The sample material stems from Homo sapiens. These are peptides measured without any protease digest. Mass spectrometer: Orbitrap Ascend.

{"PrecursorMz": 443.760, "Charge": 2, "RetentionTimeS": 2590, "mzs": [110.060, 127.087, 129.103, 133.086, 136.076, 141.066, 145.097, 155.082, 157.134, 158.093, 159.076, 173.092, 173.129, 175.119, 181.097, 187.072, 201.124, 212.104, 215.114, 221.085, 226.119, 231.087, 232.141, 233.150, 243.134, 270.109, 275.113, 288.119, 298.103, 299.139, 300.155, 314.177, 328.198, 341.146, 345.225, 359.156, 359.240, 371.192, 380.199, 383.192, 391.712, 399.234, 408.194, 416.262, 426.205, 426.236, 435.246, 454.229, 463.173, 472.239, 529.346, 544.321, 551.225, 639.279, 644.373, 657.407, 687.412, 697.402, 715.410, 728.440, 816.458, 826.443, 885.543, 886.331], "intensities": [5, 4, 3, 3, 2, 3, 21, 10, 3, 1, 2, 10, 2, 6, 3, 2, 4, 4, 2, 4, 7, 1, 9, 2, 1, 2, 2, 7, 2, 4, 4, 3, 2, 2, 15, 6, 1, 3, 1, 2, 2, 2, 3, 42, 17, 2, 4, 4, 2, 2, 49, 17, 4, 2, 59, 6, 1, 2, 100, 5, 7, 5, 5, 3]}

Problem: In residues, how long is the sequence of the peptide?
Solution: Residues: 9.

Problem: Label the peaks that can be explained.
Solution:
175.119	y1
232.141	y2
345.225	y3
416.262	y4
544.321	y6
657.407	y7
158.093	y1-NH3
215.114	y2-NH3
328.198	y3-NH3
399.234	y4-NH3
212.104	b2-H2O
383.192	b4-NH3
454.229	b5-NH3
435.246	p-NH3^2

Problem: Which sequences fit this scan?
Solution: QTLGAALGR (prob. 0.99)

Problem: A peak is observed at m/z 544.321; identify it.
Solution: The peak at m/z 544.321 is y6: the last 6 residues (GAALGR), charge 1+.